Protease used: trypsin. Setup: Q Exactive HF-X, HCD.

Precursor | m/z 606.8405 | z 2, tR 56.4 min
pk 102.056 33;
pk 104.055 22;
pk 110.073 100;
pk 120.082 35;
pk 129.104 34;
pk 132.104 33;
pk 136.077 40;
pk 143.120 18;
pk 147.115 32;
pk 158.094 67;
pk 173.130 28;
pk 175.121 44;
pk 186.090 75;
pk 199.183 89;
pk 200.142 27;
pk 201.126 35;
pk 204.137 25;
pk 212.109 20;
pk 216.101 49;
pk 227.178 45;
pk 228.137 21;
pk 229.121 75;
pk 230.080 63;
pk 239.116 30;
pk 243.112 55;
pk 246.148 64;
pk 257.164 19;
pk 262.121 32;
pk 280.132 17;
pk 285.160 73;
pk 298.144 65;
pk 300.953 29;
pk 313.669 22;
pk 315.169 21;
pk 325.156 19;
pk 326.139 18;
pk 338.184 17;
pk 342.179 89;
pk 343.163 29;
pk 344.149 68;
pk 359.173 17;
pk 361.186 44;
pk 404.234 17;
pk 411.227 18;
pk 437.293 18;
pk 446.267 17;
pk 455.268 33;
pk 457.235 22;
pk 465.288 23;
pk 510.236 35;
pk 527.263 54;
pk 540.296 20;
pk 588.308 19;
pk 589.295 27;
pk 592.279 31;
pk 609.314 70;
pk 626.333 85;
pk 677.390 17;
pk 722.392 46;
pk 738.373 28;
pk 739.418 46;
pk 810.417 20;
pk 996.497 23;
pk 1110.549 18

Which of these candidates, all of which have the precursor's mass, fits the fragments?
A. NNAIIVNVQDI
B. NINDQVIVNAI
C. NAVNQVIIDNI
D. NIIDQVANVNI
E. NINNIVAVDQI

Answer: C
b and y ions that find a matching peak: 3 for A, 3 for B, 7 for C, 3 for D and 4 for E.

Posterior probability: 0.99
Assignments: 132.10 = y1, 158.09 = a2, 186.09 = b2, 228.14 = y2-H2O, 229.12 = y2-NH3, 246.15 = y2, 257.16 = a3, 285.16 = b3, 342.18 = int. VNQ, 343.16 = y3-H2O, 344.15 = y3-NH3, 455.27 = int. NQVI, 457.24 = y4-NH3, 510.24 = b5-NH3, 527.26 = b5, 626.33 = b6, 722.39 = b7-NH3, 739.42 = b7